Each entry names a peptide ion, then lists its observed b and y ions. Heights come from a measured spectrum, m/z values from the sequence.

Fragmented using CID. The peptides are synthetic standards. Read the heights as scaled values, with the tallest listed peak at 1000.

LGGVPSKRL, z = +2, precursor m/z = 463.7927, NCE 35
171.11 = 40 b2;
228.13 = 180 b3;
300.70 = 120 y5²⁺;
327.20 = 120 b4;
350.23 = 30 y6²⁺;
378.74 = 70 y7²⁺;
398.25 = 40 b8²⁺;
407.25 = 390 y8²⁺;
424.26 = 10 b5;
503.33 = 20 y4;
600.38 = 1000 y5;
756.47 = 20 y7

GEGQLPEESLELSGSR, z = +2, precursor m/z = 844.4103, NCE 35
244.09 = 10 b3;
319.17 = 30 y3;
372.15 = 20 b4;
406.20 = 70 y4;
485.24 = 150 b5;
519.29 = 80 y5;
602.30 = 20 y11²⁺;
648.33 = 70 y6;
658.84 = 30 y12²⁺;
711.33 = 20 b7;
751.38 = 60 y14²⁺;
761.42 = 40 y7;
927.41 = 10 b9;
977.49 = 40 y9;
1040.49 = 20 b10;
1106.53 = 20 y10;
1169.53 = 30 b11;
1203.59 = 1000 y11;
1282.62 = 40 b12;
1316.67 = 110 y12;
1369.65 = 20 b13

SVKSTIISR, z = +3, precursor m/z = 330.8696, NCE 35
158.10 = 60 b3²⁺;
175.12 = 260 y1;
187.11 = 30 b2;
188.12 = 220 y3²⁺;
244.66 = 40 y4²⁺;
252.14 = 20 b5²⁺;
262.15 = 220 y2;
295.19 = 680 y5²⁺;
308.69 = 300 b6²⁺;
315.20 = 30 b3;
365.23 = 140 b7²⁺;
375.24 = 1000 y3;
402.23 = 150 b4;
408.74 = 20 b8²⁺;
488.32 = 20 y4;
503.28 = 200 b5;
616.37 = 220 b6

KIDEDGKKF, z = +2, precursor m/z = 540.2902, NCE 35
242.19 = 30 b2;
294.18 = 200 y2;
297.67 = 10 y5²⁺;
301.15 = 20 b5²⁺;
329.66 = 10 b6²⁺;
357.21 = 130 b3;
457.75 = 1000 b8²⁺;
476.24 = 110 y8²⁺;
479.30 = 150 y4;
486.26 = 50 b4;
594.32 = 50 y5;
601.28 = 180 b5;
658.30 = 30 b6;
723.37 = 110 y6;
786.40 = 500 b7;
838.39 = 190 y7;
914.49 = 20 b8;
951.48 = 170 y8

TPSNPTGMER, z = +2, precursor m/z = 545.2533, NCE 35
175.12 = 50 y1;
199.11 = 90 b2;
286.14 = 50 b3;
304.16 = 40 y2;
345.67 = 200 y6²⁺;
400.18 = 250 b4;
402.69 = 30 y7²⁺;
435.20 = 60 y3;
446.20 = 30 y8²⁺;
492.22 = 120 y4;
494.73 = 390 y9²⁺;
497.24 = 40 b5;
593.27 = 80 y5;
598.28 = 20 b6;
690.32 = 1000 y6;
786.35 = 20 b8;
804.37 = 180 y7;
891.40 = 220 y8;
915.39 = 40 b9

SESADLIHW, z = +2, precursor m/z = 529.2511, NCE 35
205.10 = 320 y1;
217.08 = 390 b2;
284.67 = 10 y4²⁺;
304.11 = 110 b3;
342.16 = 390 y2;
375.15 = 70 b4;
377.70 = 20 y6²⁺;
421.21 = 90 y7²⁺;
427.21 = 320 b8²⁺;
455.24 = 230 y3;
485.74 = 180 y8²⁺;
490.18 = 170 b5;
568.32 = 100 y4;
603.26 = 100 b6;
683.35 = 260 y5;
716.35 = 180 b7;
754.39 = 170 y6;
841.42 = 1000 y7;
853.41 = 400 b8

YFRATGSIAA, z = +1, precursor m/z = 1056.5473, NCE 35
311.14 = 10 b2;
418.23 = 30 y5;
467.24 = 520 b3;
519.28 = 30 y6;
538.28 = 80 b4;
590.31 = 20 y7;
639.32 = 90 b5;
696.35 = 100 b6;
746.42 = 220 y8;
783.38 = 180 b7;
893.48 = 90 y9;
896.46 = 380 b8;
967.50 = 1000 b9

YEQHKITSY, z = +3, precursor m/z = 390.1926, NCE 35
182.08 = 240 y1;
269.11 = 30 y2;
279.62 = 20 b4²⁺;
293.11 = 80 b2;
421.17 = 40 b3;
438.73 = 90 y7²⁺;
450.73 = 40 b7²⁺;
494.25 = 1000 b8²⁺;
503.25 = 330 y8²⁺;
611.34 = 20 y5

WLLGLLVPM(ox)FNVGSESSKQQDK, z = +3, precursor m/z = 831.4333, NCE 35
300.17 = 50 b2;
413.25 = 30 b3;
470.28 = 50 b4;
583.36 = 130 b5;
646.35 = 10 y5;
653.82 = 20 y12²⁺;
696.44 = 180 b6;
727.35 = 20 y13²⁺;
733.38 = 20 y6;
795.51 = 240 b7;
800.87 = 50 y14²⁺;
820.42 = 30 y7;
849.39 = 1000 y15²⁺;
892.57 = 20 b8;
898.93 = 640 y16²⁺;
949.46 = 20 y8;
955.47 = 860 y17²⁺;
988.02 = 20 b18²⁺;
1012.01 = 170 y18²⁺;
1036.49 = 10 y9;
1040.52 = 590 y19²⁺;
1052.05 = 10 b19²⁺;
1093.51 = 20 y10;
1097.06 = 750 y20²⁺;
1116.08 = 30 b20²⁺;
1153.61 = 20 y21²⁺;
1173.59 = 20 b21²⁺

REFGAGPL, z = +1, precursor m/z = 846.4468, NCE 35
286.18 = 580 y3;
357.21 = 110 y4;
414.23 = 360 y5;
433.22 = 220 b3;
490.24 = 500 b4;
561.30 = 1000 y6;
618.30 = 1000 b6;
690.35 = 110 y7;
715.35 = 580 b7

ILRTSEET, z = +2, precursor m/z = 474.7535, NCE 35
227.18 = 103 b2;
249.11 = 103 y2;
350.70 = 34 b6²⁺;
378.15 = 34 y3;
383.28 = 241 b3;
415.22 = 1000 b7²⁺;
418.21 = 69 y7²⁺;
465.18 = 172 y4;
484.32 = 34 b4;
566.23 = 103 y5;
571.36 = 69 b5;
700.40 = 345 b6;
722.33 = 310 y6;
829.44 = 759 b7;
835.42 = 69 y7

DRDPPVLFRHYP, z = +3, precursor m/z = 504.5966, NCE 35
242.61 = 10 b4²⁺;
272.14 = 60 b2;
279.13 = 160 y2;
291.14 = 50 b5²⁺;
340.67 = 20 b6²⁺;
360.18 = 30 y5²⁺;
387.16 = 740 b3;
397.21 = 30 b7²⁺;
416.19 = 20 y3;
416.73 = 50 y6²⁺;
466.26 = 960 y7²⁺;
470.75 = 30 b8²⁺;
484.22 = 150 b4;
514.79 = 70 y8²⁺;
548.80 = 170 b9²⁺;
563.31 = 680 y9²⁺;
572.29 = 60 y4;
581.27 = 20 b5;
617.33 = 790 b10²⁺;
620.83 = 30 y10²⁺;
680.34 = 130 b6;
698.86 = 1000 b11²⁺;
719.36 = 140 y5;
793.42 = 30 b7;
832.45 = 100 y6;
931.51 = 10 y7;
1028.57 = 40 y8

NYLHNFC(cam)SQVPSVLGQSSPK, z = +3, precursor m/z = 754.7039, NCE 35
331.20 = 50 y3;
418.23 = 20 y4;
475.20 = 10 b7²⁺;
500.28 = 630 y10²⁺;
518.72 = 10 b8²⁺;
528.26 = 30 b4;
546.29 = 20 y5;
549.81 = 70 y11²⁺;
582.75 = 160 b9²⁺;
603.31 = 170 y6;
613.84 = 10 y12²⁺;
632.28 = 1000 b10²⁺;
642.30 = 20 b5;
657.36 = 60 y13²⁺;
680.81 = 50 b11²⁺;
716.39 = 130 y7;
724.32 = 50 b12²⁺;
737.37 = 100 y14²⁺;
773.86 = 90 b13²⁺;
789.37 = 10 b6;
815.46 = 40 y8;
830.40 = 220 b14²⁺;
858.91 = 20 b15²⁺;
867.93 = 20 y16²⁺;
902.49 = 40 y9;
922.94 = 50 b16²⁺;
949.40 = 30 b7;
966.46 = 200 b17²⁺;
993.00 = 90 y18²⁺;
999.55 = 860 y10;
1009.97 = 30 b18²⁺;
1098.62 = 20 y11;
1164.49 = 40 b9;
1263.56 = 240 b10